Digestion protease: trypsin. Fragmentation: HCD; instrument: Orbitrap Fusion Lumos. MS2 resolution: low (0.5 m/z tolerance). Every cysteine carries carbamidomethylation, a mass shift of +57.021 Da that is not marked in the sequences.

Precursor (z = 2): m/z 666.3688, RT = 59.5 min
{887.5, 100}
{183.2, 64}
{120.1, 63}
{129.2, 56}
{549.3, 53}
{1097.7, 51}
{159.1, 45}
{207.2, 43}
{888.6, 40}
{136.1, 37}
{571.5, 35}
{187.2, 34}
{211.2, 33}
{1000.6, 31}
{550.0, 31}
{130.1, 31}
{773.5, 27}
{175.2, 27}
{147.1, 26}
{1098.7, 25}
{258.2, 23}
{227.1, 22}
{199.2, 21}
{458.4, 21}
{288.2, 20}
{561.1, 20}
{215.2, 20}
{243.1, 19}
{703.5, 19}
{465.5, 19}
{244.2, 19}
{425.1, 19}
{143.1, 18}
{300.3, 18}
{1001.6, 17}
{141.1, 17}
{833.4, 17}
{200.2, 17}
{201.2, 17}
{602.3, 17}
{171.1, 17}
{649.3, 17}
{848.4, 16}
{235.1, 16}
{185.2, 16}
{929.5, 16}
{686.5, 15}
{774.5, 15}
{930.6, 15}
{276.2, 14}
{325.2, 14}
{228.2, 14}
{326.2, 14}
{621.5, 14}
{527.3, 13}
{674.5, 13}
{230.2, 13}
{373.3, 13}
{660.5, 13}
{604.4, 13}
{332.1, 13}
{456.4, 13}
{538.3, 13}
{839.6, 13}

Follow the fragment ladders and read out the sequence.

The precursor has m/z 666.3688 and charge 2+, which gives a neutral mass of 1330.723 Da.

Here is the y series, read from the C-terminus and starting from water plus a proton (19.018):
y1 175.2: +156.2 = R
y2 288.2: +113.0 = L/I
y4 458.4: +170.2 = a gap that fits A + V, or G + L/I (order open)
y5 571.5: +113.1 = L/I
y6 686.5: +115.0 = D
y7 773.5: +87.0 = S
y8 887.5: +114.0 = N
y9 1000.6: +113.1 = L/I
y10 1097.7: +97.1 = P
From the final y ion to the whole peptide (MH+): 234.0 = a gap that fits A + Y, or F + S, or H + P, or M(+15.99) + S (order open)

b series read N-terminus first; origin at a proton (1.007):
b2 235.1: +234.1 = a gap that fits A + Y, or F + S, or H + P, or M(+15.99) + S (order open)
b3 332.1: +97.0 = P

Reading, N- to C-terminus: <gap 234.1>PLNSDL<gap 170.2>LR (unresolved stretches are given as masses). Each L may be isoleucine.

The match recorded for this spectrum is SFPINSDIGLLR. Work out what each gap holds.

- SF: calculated 234.100, observed 234.1
- GL: calculated 170.106, observed 170.2
Peptide mass: 1330.725 Da (calculated).

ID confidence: 99%
Fragment annotation: 120.1 immonium F, 175.2 y1, 207.2 a2, 235.1 b2, 288.2 y2, 332.1 b3, 458.4 y4, 549.3 y10++, 571.5 y5, 686.5 y6, 773.5 y7, 774.5 y7 13C, 887.5 y8, 888.6 y8 13C, 1000.6 y9, 1001.6 y9 13C, 1097.7 y10, 1098.7 y10 13C